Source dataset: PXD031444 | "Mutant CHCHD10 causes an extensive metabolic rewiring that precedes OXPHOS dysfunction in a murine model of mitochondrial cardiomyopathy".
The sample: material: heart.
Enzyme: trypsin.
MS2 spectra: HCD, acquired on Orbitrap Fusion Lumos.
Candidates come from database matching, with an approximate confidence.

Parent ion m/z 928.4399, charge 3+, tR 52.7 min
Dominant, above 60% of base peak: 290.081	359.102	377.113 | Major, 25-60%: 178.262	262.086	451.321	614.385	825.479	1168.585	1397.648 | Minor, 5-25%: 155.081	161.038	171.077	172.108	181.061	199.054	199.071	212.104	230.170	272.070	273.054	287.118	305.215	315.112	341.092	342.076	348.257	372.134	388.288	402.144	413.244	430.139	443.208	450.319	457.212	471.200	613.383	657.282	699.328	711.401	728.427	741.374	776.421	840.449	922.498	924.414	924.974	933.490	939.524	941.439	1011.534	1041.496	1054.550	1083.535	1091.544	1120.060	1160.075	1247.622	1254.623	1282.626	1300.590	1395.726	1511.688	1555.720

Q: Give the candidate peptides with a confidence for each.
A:
1. C[Carbamidomethyl]ESAPGC[Carbamidomethyl]GVWQRPMIDNPNYK[TMTpro], secure, 99%

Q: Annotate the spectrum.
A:
- 451.321: y1
- 614.385: y2
- 728.427: y3
- 825.479: y4
- 413.244: y4^2
- 939.524: y5
- 1054.550: y6
- 1395.726: y9
- 776.421: y10^2
- 840.449: y11^2
- 933.490: y12^2
- 1011.534: y14^2
- 1091.544: y15^2
- 1120.060: y16^2
- 1168.585: y17^2
- 1247.622: y19^2
- 290.081: b2
- 377.113: b3
- 711.401: y3-NH3
- 922.498: y5-NH3
- 924.974: y12-NH3^2
- 1160.075: y17-NH3^2
- 272.070: b2-H2O
- 359.102: b3-H2O
- 430.139: b4-H2O
- 262.086: a2
- 155.081: int(PG)
- 212.104: int(NP)
- 315.112: int(PGC[Carbamidomethyl])
- 372.134: int(PGC[Carbamidomethyl]G)
- 457.212: int(PMID)
- 471.200: int(PGC[Carbamidomethyl]GV)
- 657.282: int(PGC[Carbamidomethyl]GVW)
- 305.215: tag ion